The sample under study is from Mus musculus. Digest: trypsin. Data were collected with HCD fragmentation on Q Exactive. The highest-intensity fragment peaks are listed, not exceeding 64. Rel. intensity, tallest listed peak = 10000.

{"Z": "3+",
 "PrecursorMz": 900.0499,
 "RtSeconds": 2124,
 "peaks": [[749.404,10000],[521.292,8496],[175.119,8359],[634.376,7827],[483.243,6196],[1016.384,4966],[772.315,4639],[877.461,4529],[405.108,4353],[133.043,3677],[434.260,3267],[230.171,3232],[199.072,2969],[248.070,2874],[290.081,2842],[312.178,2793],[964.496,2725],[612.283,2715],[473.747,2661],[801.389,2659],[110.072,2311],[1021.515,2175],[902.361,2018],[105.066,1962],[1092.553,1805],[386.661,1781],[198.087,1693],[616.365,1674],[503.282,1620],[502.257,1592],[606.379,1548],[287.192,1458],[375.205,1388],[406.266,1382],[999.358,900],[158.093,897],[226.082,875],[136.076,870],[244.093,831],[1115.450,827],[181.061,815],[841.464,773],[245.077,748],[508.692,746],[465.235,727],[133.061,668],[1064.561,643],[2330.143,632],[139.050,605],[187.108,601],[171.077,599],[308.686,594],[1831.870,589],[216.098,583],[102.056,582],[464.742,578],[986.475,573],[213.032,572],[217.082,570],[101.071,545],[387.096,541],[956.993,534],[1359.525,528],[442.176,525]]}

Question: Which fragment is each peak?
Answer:
- y1 +R, 175.119
- y2 +H, 312.178
- y4 +GN, 483.243
- y5 +E, 612.283
- y6 +C[Carbamidomethyl], 772.315
- y6^2, 386.661
- y8 +DE, 1016.384
- y8^2, 508.692
- y9 +V, 1115.450
- y11 +ED, 1359.525
- b1 +[TMT6plex]-G, 287.192
- b2 +F, 434.260
- b3 +S, 521.292
- b4 +L, 634.376
- b5 +D, 749.404
- b6 +Q, 877.461
- b7 +S, 964.496
- b8 +G, 1021.515
- b9 +A, 1092.553
- y1-NH3, 158.093
- y4-H2O, 465.235
- y7-H2O^2, 442.176
- y8-NH3, 999.358
- b3-H2O, 503.282
- b4-H2O, 616.365
- a2, 406.266
- a4, 606.379
- a9, 1064.561
- int QS-H2O, 198.087
- int QS, 216.098
- int ED-CO, 217.082
- int DQ, 244.093
- int ED, 245.077
- int SC[Carbamidomethyl], 248.070
- int C[Carbamidomethyl]E, 290.081
- int C[Carbamidomethyl]ED-H2O, 387.096
- int C[Carbamidomethyl]ED, 405.108
- immonium Q, 101.071
- immonium E, 102.056
- immonium H, 110.072
- immonium C(cam), 133.043
- intact tag, 230.171

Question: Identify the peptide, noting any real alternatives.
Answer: [TMT6plex]-GFSLDQSGASC[Carbamidomethyl]EDVDEC[Carbamidomethyl]EGNHR
Certainty: 99%
Could also be: none in contention

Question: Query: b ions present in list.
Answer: b1, b2, b3, b4, b5, b6, b7, b8 and b9.

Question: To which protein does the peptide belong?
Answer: Fibrillin-1 (Fbn1, Q61554), residues 2557 to 2578.

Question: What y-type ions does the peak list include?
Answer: y1, y2, y4, y5, y6, y8, y9 and y11.